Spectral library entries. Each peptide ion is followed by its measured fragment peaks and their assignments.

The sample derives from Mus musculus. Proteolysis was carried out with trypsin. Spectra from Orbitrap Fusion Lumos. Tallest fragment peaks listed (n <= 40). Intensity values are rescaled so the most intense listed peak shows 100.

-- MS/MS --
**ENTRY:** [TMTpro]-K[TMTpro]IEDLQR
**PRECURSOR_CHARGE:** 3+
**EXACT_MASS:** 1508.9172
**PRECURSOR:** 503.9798
mz         Abund      Ion
619.320    100
416.262    32         y3
1349.787   27
1094.669   24         b4
519.346    23
175.119    23         y1
845.505    22
473.340    22
590.419    20
1199.686   18
1201.684   18
687.436    15
393.224    15
891.511    15
1197.677   14
1189.652   14
522.267    12
705.446    10
544.414    9
1195.671   9
618.414    9
674.897    9
730.478    8
892.415    8
677.452    7
531.288    7          y4
230.170    7
748.488    7
1463.818   7
734.346    7
227.103    7
170.117    7
451.320    6
1187.651   6
564.404    6
1193.672   5
110.071    5
1207.734   5
659.442    5
602.294    5
Estimated confidence: 0.98

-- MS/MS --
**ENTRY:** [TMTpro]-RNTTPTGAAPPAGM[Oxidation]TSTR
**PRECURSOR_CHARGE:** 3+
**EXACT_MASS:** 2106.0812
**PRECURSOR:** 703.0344
mz         Abund      Ion
869.446    100        y9-CH4SO
772.394    74         y8-CH4SO
1146.653   63         a9
1174.649   61         b9
1103.613   49         b8
1075.617   45         a8
1032.577   36         b7
933.446    31         y9
836.392    24         y8
1886.966   22
2043.087   22
175.119    15         y1
1266.640   14         y14-CH4SO
675.342    14         y7-CH4SO
1882.952   13
604.305    11         y6-CH4SO
760.427    11         b4-NH3
363.199    11         y3
852.421    11
472.215    9
464.246    9          y4
1068.544   9          y12-CH4SO
685.441    9
1843.944   9
940.484    8          y10-CH4SO
975.554    8          b6
1102.625   7
230.170    7
991.535    7
474.284    6
1951.967   6
755.368    6
141.102    5
565.817    5
739.341    5          y7
259.140    5          y2-NH3
547.364    5          a2
1011.520   5          y11-CH4SO
988.552    5
611.299    5
Estimated confidence: 0.99

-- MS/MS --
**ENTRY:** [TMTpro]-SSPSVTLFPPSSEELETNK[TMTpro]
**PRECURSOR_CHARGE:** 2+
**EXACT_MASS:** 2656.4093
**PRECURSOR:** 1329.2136
mz         Abund      Ion
1534.792   100        y11
1123.630   63         b8
976.563    54         b7
863.478    43         b6
479.278    30         b2
762.430    30         b5
666.410    23         y3
958.552    23         b7-H2O
1095.635   22         a8
392.246    20         b1
663.362    17         b4
1437.739   17         y10
451.319    17         y1
795.453    14         y4
734.436    14         a5
565.362    13         y2
1516.780   13         y11-H2O
845.467    12         b6-H2O
305.214    11         tag ion
869.388    10
908.537    9          y5
948.566    9          a7
1681.857   8          y12
1340.686   8          y9
1037.578   7          y6
388.287    7
627.262    6          int. PPSSEE
744.421    6          b5-H2O
233.180    6
230.170    6
740.344    6
932.537    5
1253.652   5          y8
1373.653   5
451.283    5          a2
1084.479   5
635.369    5          a4
461.267    5          b2-H2O
645.355    4          b4-H2O
970.435    4
Estimated confidence: 0.99